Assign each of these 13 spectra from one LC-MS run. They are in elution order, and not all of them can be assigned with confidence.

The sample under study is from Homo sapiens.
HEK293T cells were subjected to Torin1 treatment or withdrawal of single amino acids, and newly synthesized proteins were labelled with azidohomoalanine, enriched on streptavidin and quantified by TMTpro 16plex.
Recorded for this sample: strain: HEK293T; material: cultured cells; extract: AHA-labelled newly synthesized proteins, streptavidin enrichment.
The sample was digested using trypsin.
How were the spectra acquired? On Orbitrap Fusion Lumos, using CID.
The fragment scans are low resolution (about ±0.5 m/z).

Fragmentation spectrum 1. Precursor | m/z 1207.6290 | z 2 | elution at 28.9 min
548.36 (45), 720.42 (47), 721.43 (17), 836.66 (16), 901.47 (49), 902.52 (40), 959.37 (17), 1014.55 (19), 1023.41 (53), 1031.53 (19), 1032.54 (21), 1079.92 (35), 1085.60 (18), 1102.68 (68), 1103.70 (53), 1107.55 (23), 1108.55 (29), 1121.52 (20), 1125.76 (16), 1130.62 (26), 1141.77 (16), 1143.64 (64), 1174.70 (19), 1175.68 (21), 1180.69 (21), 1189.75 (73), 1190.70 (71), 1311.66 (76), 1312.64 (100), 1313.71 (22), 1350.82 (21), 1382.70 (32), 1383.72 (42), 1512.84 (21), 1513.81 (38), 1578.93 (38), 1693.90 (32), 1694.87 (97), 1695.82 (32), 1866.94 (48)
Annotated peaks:
1311.66 y12
1102.68 b9
1103.70 b9 iso1
901.47 y8
720.42 b5
548.36 b3
1693.90 y16
1382.70 y13
1512.84 b13
1014.55 y9
1031.53 b8
1085.60 y10
721.43 b5 iso1
Suggested sequence: (tmtpro)-GADTAPTLAPEALPSQGEVER with an M+1 precursor (0.80); or (tmtpro)-GADTAPTLAPEALPSQ(deam)GEVER (0.05)
The 1 Da shift has two readings: isotope or deamidation.

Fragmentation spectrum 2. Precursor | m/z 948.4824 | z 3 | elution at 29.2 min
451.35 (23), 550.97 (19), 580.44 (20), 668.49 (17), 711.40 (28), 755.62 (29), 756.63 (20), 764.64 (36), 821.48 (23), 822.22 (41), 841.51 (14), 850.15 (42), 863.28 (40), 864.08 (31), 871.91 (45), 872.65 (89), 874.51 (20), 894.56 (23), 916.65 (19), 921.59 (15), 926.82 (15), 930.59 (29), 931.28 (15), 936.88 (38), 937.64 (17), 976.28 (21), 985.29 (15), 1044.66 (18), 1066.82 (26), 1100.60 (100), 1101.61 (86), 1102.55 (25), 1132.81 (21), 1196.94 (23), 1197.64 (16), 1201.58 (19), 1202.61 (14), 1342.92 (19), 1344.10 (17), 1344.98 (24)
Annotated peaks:
1100.60 y6
1101.61 y6 iso1
871.91 b13++
764.64 b11++
755.62 b11-H2O++ or b4
711.40 y3
1066.82 b16++
451.35 y1
1196.94 b18++
580.44 y2
874.51 y4
550.97 y6++
1201.58 y7
1044.66 y15++
668.49 b3
985.29 b15++
921.59 b6-H2O
1202.61 y7 iso1
Suggested sequence: (tmtpro)-LHISPSNMTNQNTPEYMEK(tmtpro) with an M+1 precursor (0.80)

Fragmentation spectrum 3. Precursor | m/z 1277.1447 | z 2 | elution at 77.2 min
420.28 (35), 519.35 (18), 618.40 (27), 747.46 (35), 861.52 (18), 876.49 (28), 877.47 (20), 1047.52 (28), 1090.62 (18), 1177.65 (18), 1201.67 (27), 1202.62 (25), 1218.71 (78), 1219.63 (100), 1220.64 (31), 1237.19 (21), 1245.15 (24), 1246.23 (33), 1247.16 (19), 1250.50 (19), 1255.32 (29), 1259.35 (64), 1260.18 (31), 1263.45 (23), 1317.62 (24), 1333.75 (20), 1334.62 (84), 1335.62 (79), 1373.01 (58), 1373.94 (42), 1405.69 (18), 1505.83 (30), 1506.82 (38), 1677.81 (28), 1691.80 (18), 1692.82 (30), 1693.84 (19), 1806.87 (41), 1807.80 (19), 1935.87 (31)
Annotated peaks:
1218.71 y10
1806.87 y16
747.46 b4
420.28 b1
1935.87 y17
1505.83 y13
876.49 y7
1677.81 b13
1201.67 y10-NH3
618.40 b3
1317.62 b10-H2O
1333.75 y11
877.47 y7 iso1
1807.80 y16 iso1
1090.62 y9
519.35 b2
1691.80 y15
Suggested sequence: (tmtpro)-DVVEN(deam)GETADQTLSLMEQLR (0.40); or (tmtpro)-DVVENGETADQTLSLMEQLR with an M+1 precursor (0.35); or (tmtpro)-DVVENGETADQ(deam)TLSLMEQLR (0.20)
The 1 Da shift has two readings: isotope or deamidation.

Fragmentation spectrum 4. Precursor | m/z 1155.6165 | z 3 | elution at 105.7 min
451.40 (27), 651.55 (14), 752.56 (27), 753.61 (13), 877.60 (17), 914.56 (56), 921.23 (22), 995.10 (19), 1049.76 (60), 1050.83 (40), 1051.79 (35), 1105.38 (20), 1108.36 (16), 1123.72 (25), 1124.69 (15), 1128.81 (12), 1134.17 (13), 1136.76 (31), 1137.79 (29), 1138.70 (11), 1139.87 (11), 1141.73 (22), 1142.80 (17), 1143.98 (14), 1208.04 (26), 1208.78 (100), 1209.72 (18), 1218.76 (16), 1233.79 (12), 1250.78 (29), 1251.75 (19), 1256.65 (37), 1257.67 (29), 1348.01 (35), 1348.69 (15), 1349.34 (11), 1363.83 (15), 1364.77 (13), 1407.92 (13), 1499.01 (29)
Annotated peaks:
1049.76 y7
1050.83 y7 iso1
1256.65 b20++ or b9
1348.01 b22-H2O++
1136.76 y8
1250.78 y9
451.40 y1
752.56 y4
1208.04 b19++
1123.72 b8-H2O
921.23 b14++
1141.73 b8
1251.75 y9 iso1
877.60 b6
1142.80 b8 iso1
1124.69 b8-H2O iso1
1363.83 y10
651.55 y3
1364.77 y10 iso1
753.61 y4 iso1
1233.79 y9-NH3
Suggested sequence: (tmtpro)-GLETTATYDPETQEFILNSPTVTSIK(tmtpro) with an M+1 precursor (0.45); or (tmtpro)-GLETTATYDPETQ(deam)EFILNSPTVTSIK(tmtpro) (0.35); or (tmtpro)-GLETTATYDPETQEFILN(deam)SPTVTSIK(tmtpro) (0.05)

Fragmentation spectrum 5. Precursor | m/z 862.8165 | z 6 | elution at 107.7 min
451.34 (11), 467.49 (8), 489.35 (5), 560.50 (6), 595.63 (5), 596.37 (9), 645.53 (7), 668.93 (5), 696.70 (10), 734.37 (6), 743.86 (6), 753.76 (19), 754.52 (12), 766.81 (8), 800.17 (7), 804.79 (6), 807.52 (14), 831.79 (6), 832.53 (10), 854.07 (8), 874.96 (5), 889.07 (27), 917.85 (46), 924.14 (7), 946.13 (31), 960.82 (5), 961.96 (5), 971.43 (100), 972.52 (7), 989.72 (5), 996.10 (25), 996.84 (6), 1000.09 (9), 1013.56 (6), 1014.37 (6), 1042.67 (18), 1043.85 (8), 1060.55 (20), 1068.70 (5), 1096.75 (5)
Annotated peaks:
451.34 y1
467.49 b6++
489.35 b2
Suggested sequence: (tmtpro)-AISNNEADAVTLDGGLVYEAGLK(tmtpro)PNNLK(tmtpro)PVVAEFHGTK(tmtpro) with an M+3 precursor (0.15); or (tmtpro)-AISNNEADAVTLDGGLVYEAGLK(tmtpro)PNN(deam)LK(tmtpro)PVVAEFHGTK(tmtpro) with an M+2 precursor (0.15); or (tmtpro)-VVEREEAVPEASPVTQAGASVITVETVIQENVGAQK(tmtpro)IPGEK(tmtpro) (0.15); or (tmtpro)-AISNNEADAVTLDGGLVYEAGLK(tmtpro)PN(deam)NLK(tmtpro)PVVAEFHGTK(tmtpro) with an M+2 precursor (0.10)

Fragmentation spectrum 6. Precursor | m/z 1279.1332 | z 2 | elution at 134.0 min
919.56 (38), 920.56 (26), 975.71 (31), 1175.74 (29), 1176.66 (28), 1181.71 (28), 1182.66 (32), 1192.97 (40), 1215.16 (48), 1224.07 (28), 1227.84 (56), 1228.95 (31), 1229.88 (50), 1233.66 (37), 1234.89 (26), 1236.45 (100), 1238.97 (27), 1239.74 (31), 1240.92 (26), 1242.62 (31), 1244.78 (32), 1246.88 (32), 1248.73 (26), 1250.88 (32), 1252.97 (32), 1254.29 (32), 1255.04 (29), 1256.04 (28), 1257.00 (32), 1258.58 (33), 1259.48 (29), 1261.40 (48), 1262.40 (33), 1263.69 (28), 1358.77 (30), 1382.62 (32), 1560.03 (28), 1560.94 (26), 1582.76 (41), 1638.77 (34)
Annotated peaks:
919.56 y8
1258.58 b8-H2O
975.71 b5
1175.74 b7
1263.69 y11-NH3
1181.71 y10
1248.73 a8
920.56 y8 iso1
Suggested sequence: (tmtpro)-WQQEVAETVFDTINAETDR with an M+1 precursor (0.40); or (tmtpro)-WQQEVAETVFDTIN(deam)AETDR (0.20)
The 1 Da shift has two readings: isotope or deamidation.

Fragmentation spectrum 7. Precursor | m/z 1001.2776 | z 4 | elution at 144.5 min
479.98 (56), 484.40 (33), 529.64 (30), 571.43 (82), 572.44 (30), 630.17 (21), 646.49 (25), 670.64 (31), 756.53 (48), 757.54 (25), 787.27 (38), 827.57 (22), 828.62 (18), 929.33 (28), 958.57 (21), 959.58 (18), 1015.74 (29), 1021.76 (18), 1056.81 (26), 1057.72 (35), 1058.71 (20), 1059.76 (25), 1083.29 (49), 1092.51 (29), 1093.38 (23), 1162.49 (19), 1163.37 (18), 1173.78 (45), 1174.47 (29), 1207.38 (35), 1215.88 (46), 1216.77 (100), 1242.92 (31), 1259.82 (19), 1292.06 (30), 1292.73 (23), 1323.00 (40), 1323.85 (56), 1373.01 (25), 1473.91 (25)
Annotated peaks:
571.43 y5
479.98 y9++
756.53 y7
1323.00 y28++
1207.38 b23++
484.40 y4
1242.92 b24++
572.44 y5 iso1
1092.51 b20++
646.49 b4
757.54 y7 iso1
827.57 y8
958.57 y9
1259.82 b10
1021.76 b18++
Suggested sequence: (tmtpro)-AQAALQ(deam)AVNSVQSGNLALAASAAAVDAGM(ox)AMAGQSPVLR (0.45); or (tmtpro)-AQAALQAVNSVQSGNLALAASAAAVDAGM(ox)AMAGQSPVLR with an M+1 precursor (0.15); or (tmtpro)-AQAALQAVN(deam)SVQSGNLALAASAAAVDAGM(ox)AMAGQSPVLR (0.05); or (tmtpro)-AQ(deam)AALQAVNSVQSGNLALAASAAAVDAGM(ox)AMAGQSPVLR (0.05)

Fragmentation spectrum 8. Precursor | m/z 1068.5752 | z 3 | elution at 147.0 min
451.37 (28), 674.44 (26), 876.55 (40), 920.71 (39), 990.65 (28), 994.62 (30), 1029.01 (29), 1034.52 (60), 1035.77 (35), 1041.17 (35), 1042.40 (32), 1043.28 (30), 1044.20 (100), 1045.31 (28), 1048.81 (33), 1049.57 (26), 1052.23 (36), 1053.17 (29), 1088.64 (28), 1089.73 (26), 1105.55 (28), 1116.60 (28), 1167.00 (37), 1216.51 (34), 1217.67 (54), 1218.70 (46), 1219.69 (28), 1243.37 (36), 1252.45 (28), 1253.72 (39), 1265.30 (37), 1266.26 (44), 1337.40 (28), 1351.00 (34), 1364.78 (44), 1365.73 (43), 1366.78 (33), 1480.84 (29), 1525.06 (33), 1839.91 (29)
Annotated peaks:
1217.67 b8
1218.70 b8 iso1
1364.78 b9
1365.73 b9 iso1
876.55 b5
920.71 y16++
1253.72 y11
1167.00 b17++
1035.77 b15-H2O++
1351.00 b21++
1216.51 b18++
1480.84 y13
1839.91 y16
1088.64 b7
1116.60 y10
674.44 y6
Suggested sequence: (tmtpro)-SQLQDLVEFPYVNLHN(deam)EVVGIIESR (0.90); or (tmtpro)-SQLQDLVEFPYVN(deam)LHNEVVGIIESR (0.05)
Too few site-determining ions to place the modification firmly.

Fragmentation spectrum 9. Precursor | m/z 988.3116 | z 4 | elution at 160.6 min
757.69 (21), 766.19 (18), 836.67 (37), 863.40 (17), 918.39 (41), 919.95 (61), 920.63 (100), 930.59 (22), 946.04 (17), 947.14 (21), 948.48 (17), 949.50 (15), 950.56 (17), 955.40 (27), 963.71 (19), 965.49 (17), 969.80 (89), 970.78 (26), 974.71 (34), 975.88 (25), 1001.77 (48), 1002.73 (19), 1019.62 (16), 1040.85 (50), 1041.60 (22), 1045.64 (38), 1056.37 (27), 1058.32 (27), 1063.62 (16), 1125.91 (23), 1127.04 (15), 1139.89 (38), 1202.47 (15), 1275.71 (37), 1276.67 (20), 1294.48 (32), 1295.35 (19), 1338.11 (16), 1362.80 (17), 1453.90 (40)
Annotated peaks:
1001.77 y12++
918.39 b14++
1139.89 y14++
1045.64 b7-H2O
836.67 b13++
1275.71 b9
974.71 b15++
1294.48 y17++
1058.32 y13++
1056.37 b16++
757.69 y8++
1276.67 b9 iso1
863.40 y17+++
1362.80 b10
950.56 b6
1063.62 b7
1338.11 y18++
Suggested sequence: (tmtpro)-IMDATNILVSPLVYLYPDIPK(tmtpro)EEAFGK(tmtpro) with an M+1 precursor (0.90)

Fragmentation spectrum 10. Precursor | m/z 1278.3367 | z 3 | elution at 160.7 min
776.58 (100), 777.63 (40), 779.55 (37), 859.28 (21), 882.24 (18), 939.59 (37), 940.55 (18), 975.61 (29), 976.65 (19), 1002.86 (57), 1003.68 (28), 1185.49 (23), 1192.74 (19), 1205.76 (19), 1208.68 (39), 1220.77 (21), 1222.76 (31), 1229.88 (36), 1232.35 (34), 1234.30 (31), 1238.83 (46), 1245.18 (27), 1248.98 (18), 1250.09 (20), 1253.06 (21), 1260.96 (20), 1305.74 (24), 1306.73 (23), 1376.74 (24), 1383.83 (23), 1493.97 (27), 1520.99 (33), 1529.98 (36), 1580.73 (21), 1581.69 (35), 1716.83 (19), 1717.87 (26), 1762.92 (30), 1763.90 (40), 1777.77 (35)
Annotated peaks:
776.58 y4
1002.86 b17++
777.63 y4 iso1
1763.90 b15 iso1
939.59 y5
1762.92 b15
1305.74 b10
1376.74 b11
1306.73 b10 iso1
859.28 y13++
1192.74 b9
1716.83 y13
940.55 y5 iso1
882.24 b15++
Suggested sequence: (tmtpro)-AFAGDIANQLATDAVQILGGN(deam)GFNTEYPVEK(tmtpro) (0.40); or (tmtpro)-AFAGDIANQLATDAVQILGGNGFN(deam)TEYPVEK(tmtpro) (0.05)
Too few site-determining ions to place the modification firmly.

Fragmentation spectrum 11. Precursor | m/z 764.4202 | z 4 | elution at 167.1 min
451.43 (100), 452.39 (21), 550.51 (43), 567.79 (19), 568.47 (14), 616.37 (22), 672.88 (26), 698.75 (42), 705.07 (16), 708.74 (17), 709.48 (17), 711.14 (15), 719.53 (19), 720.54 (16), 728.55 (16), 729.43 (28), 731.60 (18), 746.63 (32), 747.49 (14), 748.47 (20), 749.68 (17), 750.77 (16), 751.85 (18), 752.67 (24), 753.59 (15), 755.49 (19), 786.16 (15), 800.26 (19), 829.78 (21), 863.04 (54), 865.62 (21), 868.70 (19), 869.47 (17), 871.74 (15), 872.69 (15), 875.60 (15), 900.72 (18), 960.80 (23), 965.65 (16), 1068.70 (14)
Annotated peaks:
451.43 y1
550.51 y2
960.80 y15++
452.39 y1 iso1
719.53 b4
900.72 b15++ or b6-H2O
708.74 b11++
1068.70 y17++
Suggested sequence: (tmtpro)-AETIQADTPALSLIAETVEDMVK(tmtpro) with an M+1 precursor (0.60)

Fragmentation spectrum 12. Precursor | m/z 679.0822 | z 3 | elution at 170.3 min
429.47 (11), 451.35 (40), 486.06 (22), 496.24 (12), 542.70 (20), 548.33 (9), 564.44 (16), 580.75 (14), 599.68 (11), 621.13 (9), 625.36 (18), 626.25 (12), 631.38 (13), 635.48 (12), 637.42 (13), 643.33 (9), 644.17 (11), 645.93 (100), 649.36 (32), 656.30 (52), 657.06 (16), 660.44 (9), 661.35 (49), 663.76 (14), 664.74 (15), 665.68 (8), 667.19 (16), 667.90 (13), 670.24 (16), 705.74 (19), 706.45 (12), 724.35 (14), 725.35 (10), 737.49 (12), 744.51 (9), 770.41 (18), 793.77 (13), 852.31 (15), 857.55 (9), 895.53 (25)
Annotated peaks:
645.93 y11++
656.30 b10++
542.70 b8++
705.74 b11++
625.36 y5
724.35 y6
496.24 y4
599.68 b9++
744.51 b5
857.55 b6
Suggested sequence: (tmtpro)-VLGLGLLINLVEYSAR with an M+1 precursor (0.75); or (tmtpro)-VLGLGLLIN(deam)LVEYSAR (0.10)
The 1 Da shift has two readings: isotope or deamidation.

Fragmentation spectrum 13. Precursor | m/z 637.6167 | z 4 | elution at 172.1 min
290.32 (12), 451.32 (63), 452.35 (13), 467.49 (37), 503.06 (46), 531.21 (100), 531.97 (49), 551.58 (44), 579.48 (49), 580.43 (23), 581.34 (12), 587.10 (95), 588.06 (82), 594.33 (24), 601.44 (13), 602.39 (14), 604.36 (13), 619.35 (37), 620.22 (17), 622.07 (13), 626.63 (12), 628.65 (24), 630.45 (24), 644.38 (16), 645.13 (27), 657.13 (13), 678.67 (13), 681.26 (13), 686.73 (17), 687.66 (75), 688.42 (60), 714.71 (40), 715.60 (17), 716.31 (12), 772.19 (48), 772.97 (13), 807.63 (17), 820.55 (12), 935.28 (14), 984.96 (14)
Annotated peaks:
451.32 y1
579.48 y2
772.19 y11++
551.58 y6++
714.71 b12-H2O++
630.45 y8++
580.43 y2 iso1
807.63 y12++
686.73 y9++
644.38 b10++
935.28 b15++
984.96 b16++
604.36 b3
452.35 y1 iso1
290.32 y2++
820.55 b5
Suggested sequence: (tmtpro)-SIVSELAGLLSAMEYVQK(tmtpro) with an M+1 precursor (0.99)